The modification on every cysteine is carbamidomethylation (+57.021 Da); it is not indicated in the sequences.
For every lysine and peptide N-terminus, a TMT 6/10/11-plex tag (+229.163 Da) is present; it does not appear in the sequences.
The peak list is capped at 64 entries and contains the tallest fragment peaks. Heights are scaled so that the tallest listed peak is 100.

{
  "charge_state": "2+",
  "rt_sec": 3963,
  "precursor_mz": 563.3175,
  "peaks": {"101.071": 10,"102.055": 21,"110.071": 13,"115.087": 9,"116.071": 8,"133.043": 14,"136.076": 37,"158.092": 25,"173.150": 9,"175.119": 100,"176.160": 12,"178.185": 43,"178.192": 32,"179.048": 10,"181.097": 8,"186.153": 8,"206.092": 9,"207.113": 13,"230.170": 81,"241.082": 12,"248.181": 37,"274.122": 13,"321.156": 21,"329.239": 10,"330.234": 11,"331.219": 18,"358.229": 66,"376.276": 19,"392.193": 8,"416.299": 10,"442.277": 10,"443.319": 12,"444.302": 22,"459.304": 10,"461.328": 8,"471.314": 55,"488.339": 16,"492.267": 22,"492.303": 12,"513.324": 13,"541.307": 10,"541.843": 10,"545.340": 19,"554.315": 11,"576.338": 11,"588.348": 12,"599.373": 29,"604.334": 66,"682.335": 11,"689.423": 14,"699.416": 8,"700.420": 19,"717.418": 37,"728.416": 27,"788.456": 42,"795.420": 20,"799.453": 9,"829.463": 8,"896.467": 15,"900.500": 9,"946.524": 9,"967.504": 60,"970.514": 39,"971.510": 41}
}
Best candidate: TICIAYR
Confidence: strong
Other possibilities: none found
Modifications: only the fixed ones; Monoisotopic mass: 1124.6215 Da; Bonds covered: 6 of 6; Residues the ladder does not order: none
What each peak is:
133.04  immonium C(cam)
136.08  immonium Y
158.09  y1-NH3
175.12  y1
230.17  intact tag
321.16  y2-NH3
331.22  b1
392.19  y3-NH3
444.30  b2
554.32  p-H2O++
576.34  a3
604.33  b3
682.34  y5
689.42  a4
717.42  b4
788.46  b5
795.42  y6

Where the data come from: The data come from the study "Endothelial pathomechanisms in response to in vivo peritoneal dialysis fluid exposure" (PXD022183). organism=Homo sapiens. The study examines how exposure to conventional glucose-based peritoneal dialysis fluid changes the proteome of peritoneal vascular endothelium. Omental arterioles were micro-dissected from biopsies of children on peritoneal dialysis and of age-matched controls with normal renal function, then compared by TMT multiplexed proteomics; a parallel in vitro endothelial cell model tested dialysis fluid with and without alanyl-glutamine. The proteins were cleaved with trypsin. Spectra from Q Exactive, fragmentation method HCD.